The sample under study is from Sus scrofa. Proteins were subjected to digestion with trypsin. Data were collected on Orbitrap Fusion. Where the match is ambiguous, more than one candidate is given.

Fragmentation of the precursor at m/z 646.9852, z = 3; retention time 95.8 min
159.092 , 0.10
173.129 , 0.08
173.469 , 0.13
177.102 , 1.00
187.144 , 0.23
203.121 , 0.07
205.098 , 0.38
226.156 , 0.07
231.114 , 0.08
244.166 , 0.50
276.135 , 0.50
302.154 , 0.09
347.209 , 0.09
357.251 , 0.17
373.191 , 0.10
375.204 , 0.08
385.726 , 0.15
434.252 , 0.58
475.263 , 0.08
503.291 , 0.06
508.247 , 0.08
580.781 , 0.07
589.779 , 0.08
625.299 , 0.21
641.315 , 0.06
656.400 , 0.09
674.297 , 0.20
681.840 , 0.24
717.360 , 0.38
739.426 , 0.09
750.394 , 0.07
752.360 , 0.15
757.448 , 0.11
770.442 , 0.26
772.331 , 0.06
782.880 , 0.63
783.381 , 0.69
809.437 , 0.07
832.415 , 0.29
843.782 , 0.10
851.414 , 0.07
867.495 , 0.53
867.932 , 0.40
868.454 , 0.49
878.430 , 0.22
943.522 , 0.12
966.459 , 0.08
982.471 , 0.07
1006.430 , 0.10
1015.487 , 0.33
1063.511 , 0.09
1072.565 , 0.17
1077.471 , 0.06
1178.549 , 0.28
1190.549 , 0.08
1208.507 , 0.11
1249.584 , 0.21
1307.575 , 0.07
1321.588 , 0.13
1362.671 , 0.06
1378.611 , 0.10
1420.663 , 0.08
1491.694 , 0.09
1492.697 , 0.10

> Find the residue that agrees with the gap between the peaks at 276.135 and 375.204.
With a residue mass of 99.068, valine (V) matches the gap of 99.069.

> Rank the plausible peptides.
{"GFAVMALAYHNYEDLPK": "99%"}

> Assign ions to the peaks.
177.102 [a2], 205.098 [b2], 226.156 [y2-H2O], 244.166 [y2], 276.135 [b3], 302.154 [int(AVM)], 347.209 [a4], 357.251 [y3], 373.191 [int(AVMA)], 375.204 [b4], 508.247 [y8^2], 589.779 [y9^2], 625.299 [y10^2], 641.315 [p-NH3^3], 681.840 [y11^2], 717.360 [y12^2], 782.880 [y13^2], 783.381 [y13^2 isotope], 832.415 [y14^2], 867.932 [y15^2], 878.430 [y7], 1015.487 [y8], 1178.549 [y9], 1249.584 [y10], 1362.671 [y11]